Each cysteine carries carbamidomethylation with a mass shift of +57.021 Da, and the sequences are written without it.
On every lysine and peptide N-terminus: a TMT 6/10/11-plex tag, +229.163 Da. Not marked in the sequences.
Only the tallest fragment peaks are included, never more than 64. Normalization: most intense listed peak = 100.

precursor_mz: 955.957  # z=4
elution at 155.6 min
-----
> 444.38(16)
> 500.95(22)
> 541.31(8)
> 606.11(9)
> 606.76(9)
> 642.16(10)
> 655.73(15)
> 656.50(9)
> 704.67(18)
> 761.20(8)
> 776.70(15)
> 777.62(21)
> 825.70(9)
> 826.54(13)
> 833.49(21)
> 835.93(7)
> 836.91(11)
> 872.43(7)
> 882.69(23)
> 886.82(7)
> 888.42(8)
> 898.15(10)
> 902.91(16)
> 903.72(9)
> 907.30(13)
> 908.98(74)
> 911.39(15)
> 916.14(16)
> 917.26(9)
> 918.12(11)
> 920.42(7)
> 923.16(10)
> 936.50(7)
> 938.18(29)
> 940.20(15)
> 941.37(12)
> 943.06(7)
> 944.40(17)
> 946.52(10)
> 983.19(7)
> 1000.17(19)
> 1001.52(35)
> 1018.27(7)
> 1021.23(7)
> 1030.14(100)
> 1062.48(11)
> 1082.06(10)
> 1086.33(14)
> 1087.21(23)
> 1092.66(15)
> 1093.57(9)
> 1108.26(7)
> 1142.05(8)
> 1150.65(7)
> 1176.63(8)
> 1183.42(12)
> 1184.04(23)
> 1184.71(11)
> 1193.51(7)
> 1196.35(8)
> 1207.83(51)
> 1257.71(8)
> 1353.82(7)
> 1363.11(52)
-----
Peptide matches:
* SSHYGGS[+79.9663]LPNVNQIGCGLAEFQSPLHSPLDSSR - about even
* SS[+79.9663]HYGGSLPNVNQIGCGLAEFQSPLHSPLDSSR - less likely
* S[+79.9663]SHYGGSLPNVNQIGCGLAEFQSPLHSPLDSSR - less likely
From protein: CREB-regulated transcription coactivator 2 (Crtc2, Q3U182); Protein's organism: Mus musculus; Measured neutral mass: 3819.799 Da
Assigned peaks under the best match:
882.69 → b14^2
500.95 → b8-H3PO4^2
833.49 → b14-H3PO4^2
444.38 → b7-H3PO4^2
1086.33 → y20^2
1062.48 → b19-H3PO4^2
541.31 → b3
835.93 → y15^2

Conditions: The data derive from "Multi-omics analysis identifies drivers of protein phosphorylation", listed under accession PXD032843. Sample organism: Mus musculus. Urea lysis, reduction/alkylation, Lys-C/trypsin digestion, TMT16plex (heart, kidney) or TMT11plex (liver) labelling with pooled reference channel, Fe-NTA phosphopeptide enrichment; nanoLC on Orbitrap Eclipse/Lumos, SPS-MS3, FAIMS. Sample conditions: strain: Collaborative Cross strains (mixed in multiplex); material: liver; treatment: fasted 6 hours; extract: Fe-NTA phosphopeptide enrichment; multiplexed samples: male and female mice of 58 Collaborative Cross strains plus pooled reference. Protein digestion was performed with trypsin. Fragmentation was done with CID. Fragments were measured at unit resolution, so match them within 0.5 m/z.